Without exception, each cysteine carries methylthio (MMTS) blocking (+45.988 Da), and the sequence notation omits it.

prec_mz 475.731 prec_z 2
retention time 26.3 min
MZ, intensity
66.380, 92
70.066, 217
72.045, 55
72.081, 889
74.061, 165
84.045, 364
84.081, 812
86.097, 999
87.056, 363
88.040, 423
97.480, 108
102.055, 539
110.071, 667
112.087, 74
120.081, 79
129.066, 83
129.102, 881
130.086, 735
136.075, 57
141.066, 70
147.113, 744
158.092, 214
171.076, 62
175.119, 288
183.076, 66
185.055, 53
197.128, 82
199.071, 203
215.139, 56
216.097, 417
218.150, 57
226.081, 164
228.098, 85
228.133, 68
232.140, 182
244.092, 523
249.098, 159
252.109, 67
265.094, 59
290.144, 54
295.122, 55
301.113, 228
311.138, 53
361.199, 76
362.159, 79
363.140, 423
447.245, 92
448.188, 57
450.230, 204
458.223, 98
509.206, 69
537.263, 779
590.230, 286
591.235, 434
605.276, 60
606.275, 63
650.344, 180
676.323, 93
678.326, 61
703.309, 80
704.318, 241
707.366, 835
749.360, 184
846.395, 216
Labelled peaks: 74.06 imm T, 84.05 imm E-H2O, 86.10 imm L/I, 87.06 a1, 102.06 imm E, 112.09 imm R-NH3, 158.09 y1-NH3, 175.12 y1, 216.10 a2, 226.08 b2-H2O, 244.09 b2, 301.11 b3, 450.23 y4, 537.26 y5, 650.34 y6, 707.37 y7
Candidate: NEGLSSTSR
Match probability: 0.99
Other possibilities: none
Modifications: none
Chemical formula: C36H63N13O17
Calculated monoisotopic mass: 949.4465 Da
Explained intensity: 39%
Bond coverage: 5 of 8
Source protein: Phosphatidylinositol 4-kinase PIK1 (PIK1, P39104)
Position in protein: 594-602
Measured neutral mass: 949.447 Da

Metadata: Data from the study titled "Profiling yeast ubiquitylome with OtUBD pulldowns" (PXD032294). Organism(s): Saccharomyces cerevisiae. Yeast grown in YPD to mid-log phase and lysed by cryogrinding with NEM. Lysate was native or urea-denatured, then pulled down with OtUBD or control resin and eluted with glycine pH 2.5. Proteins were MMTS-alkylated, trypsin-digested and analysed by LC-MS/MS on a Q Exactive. Experimental condition: material: whole cell lysate, affinity pulldown eluate; medium: YPD; time: mid-exponential phase. Protein cleavage by trypsin. Run on Q Exactive.